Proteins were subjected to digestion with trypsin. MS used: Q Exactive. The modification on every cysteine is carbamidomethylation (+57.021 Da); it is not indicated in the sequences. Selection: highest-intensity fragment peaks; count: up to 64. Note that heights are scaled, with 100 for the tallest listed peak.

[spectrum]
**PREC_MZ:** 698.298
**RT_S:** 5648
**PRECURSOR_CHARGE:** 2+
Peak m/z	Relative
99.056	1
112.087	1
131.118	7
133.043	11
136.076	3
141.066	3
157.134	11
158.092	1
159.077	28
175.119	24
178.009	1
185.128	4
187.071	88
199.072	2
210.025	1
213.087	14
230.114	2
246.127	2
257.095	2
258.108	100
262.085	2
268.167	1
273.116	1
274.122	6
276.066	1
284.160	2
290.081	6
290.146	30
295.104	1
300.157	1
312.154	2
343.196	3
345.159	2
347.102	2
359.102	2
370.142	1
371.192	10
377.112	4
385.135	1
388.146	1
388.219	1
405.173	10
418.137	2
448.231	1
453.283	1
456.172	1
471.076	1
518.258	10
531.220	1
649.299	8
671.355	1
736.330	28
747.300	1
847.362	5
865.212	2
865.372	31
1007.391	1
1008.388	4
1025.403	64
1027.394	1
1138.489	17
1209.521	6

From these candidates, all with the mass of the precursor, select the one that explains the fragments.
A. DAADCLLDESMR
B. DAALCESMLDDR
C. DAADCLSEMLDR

The peptide is DAALCESMLDDR (B). b and y ions that find a matching peak: 5 for A, 15 for B and 6 for C.

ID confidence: 0.99
Ion assignments: 175.119 = y1, 290.146 = y2, 405.173 = y3, 518.258 = y4, 649.299 = y5, 736.330 = y6, 865.372 = y7, 1025.403 = y8, 1138.489 = y9, 1209.521 = y10, 187.071 = b2, 258.108 = b3, 371.192 = b4, 531.220 = b5, 747.300 = b7, 158.092 = y1-NH3, 273.116 = y2-NH3, 388.146 = y3-NH3, 847.362 = y7-H2O, 1007.391 = y8-H2O, 159.077 = a2, 230.114 = a3, 343.196 = a4, 157.134 = internal AL-CO, 185.128 = internal AL, 246.127 = internal LC-CO, 262.085 = internal CE-CO, 274.122 = internal LC, 290.081 = internal CE, 345.159 = internal ALC, 359.102 = internal CES-H2O, 377.112 = internal CES, 112.087 = imm(R-NH3), 133.043 = imm(C(cam))